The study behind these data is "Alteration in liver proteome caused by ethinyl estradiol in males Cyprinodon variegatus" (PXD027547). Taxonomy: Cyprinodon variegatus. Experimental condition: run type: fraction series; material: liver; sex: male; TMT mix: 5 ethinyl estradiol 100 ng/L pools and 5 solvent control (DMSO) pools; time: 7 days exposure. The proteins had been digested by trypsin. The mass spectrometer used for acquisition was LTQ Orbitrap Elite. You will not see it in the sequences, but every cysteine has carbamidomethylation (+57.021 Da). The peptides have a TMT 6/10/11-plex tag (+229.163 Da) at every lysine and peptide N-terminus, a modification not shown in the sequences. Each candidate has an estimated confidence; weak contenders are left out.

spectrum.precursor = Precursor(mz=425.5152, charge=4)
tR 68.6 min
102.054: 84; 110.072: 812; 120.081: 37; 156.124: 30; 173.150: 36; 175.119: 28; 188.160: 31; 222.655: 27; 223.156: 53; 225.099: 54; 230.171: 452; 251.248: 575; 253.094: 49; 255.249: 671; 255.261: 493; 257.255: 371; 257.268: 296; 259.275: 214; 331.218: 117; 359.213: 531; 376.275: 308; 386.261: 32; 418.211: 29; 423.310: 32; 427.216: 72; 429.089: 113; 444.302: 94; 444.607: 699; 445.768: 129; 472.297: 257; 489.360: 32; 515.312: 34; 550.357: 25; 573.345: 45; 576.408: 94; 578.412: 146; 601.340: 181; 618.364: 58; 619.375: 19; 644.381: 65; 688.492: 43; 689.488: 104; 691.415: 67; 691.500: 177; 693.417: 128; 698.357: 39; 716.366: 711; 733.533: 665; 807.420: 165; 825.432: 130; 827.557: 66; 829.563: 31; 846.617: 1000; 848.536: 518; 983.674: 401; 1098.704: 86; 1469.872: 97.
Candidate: EIEN(deam)HLKK - very high
Elemental formula: C68[13C]12H134N15[15N]3O21; Calculated mass: 1698.0285 Da; Precursor mass error: +1.9 ppm; Intensity explained: 51%; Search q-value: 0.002; Protein: Sterol carrier protein 2 (A0A3Q2CYW3); Measured neutral mass: 1698.032 Da
Assignments:
y3 846.617
imm. H 110.072
b4 716.366
y2 733.533
b1 359.213
intact tag 230.171
y4 983.674
y1 376.275
b2 472.297
b3 601.340
a1 331.218
a2 444.302
y5 1098.704
imm. E 102.054
b5²⁺ 427.216
N(deam)H-CO internal 225.099
N(deam)H internal 253.094
a3 573.345
b4-H2O 698.357
b5-H2O²⁺ 418.211